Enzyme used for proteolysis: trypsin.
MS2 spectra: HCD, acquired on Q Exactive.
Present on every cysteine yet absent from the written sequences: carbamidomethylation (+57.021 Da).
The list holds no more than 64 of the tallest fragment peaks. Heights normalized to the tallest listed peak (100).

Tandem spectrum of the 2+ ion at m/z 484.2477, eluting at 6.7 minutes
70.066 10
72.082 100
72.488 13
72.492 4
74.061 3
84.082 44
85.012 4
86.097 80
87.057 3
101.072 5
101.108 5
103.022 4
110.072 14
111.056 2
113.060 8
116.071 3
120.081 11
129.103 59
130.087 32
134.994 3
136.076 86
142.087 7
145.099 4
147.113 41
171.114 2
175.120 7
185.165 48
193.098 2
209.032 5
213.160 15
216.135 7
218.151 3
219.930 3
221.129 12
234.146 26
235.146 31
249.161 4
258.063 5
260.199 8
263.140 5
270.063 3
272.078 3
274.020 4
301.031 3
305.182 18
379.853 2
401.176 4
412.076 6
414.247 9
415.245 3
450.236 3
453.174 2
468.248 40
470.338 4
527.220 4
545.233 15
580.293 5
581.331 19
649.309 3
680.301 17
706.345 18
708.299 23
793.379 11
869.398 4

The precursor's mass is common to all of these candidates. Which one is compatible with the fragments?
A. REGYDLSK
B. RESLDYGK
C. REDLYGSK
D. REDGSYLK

D

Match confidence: fairly confident
Explained peaks:
147.113	y1
260.199	y2
401.176	b3
545.233	b5
708.299	b6
129.103	y1-18
130.087	y1-17
793.379	y7-18
527.220	b5-18
680.301	a6
84.082	imm(K-17)
86.097	imm(L/I)
101.108	imm(K)
136.076	imm(Y)